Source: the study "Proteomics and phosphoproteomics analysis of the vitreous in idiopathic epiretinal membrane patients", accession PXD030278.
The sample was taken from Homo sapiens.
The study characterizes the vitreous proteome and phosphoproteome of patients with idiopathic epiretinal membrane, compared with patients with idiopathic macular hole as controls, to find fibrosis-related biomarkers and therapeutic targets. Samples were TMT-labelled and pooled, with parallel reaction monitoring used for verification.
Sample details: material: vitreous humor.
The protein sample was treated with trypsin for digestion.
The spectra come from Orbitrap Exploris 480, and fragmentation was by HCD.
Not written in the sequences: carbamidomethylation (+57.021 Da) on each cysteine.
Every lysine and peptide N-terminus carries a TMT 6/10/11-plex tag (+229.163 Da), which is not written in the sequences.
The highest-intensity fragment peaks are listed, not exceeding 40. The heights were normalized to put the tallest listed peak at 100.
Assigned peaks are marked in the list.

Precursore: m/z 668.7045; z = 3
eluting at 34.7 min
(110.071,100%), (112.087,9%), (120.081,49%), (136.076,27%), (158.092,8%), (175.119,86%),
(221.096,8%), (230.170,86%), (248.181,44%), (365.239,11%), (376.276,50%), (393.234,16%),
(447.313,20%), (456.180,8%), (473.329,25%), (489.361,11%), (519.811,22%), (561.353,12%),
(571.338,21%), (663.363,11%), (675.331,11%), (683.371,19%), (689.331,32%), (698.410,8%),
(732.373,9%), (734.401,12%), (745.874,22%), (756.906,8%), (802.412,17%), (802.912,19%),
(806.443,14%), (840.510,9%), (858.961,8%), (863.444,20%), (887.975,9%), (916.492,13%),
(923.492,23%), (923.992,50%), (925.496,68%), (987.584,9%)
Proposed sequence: not identified
Observed mass: 2003.092 Da